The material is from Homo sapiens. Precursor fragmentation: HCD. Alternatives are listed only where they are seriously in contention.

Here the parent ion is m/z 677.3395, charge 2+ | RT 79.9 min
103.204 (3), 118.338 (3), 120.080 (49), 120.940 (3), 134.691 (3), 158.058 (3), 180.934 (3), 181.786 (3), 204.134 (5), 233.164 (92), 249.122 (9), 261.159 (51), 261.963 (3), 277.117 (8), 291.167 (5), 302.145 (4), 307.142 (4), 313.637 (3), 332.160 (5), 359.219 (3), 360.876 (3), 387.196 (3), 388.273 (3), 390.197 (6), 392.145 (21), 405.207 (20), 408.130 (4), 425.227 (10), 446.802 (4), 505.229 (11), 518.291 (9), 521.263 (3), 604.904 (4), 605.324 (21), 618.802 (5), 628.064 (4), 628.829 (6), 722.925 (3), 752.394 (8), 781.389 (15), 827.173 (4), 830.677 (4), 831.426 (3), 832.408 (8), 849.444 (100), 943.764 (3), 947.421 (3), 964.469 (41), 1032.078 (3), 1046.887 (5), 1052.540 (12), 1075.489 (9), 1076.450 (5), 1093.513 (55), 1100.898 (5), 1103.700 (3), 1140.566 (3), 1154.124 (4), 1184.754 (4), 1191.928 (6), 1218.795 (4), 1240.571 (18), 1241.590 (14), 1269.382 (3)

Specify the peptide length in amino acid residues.
Residue count: 12.

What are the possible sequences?
* IFEDPFSINSGK, probability 99%

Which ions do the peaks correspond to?
849.444 y(8)+ | 233.164 a(2)+ | 1093.513 y(10)+ | 261.159 b(2)+ | 120.080 imm. F | 964.469 y(9)+ | 605.324 y(6)+ | 392.145 internal FED | 405.207 y(4)+ | 1240.571 y(11)+ | 505.229 b(4)+ | 425.227 y(8)++ | 1075.489 y(10)-H2O+ | 249.122 internal FE-CO | 518.291 y(5)+ | 752.394 y(7)+ | 277.117 internal FE | 832.408 y(8)-NH3+ | 390.197 b(3)+ | 291.167 y(3)+ | 204.134 y(2)+ | 332.160 internal PFS | 831.426 y(8)-H2O+ | 387.196 y(4)-H2O+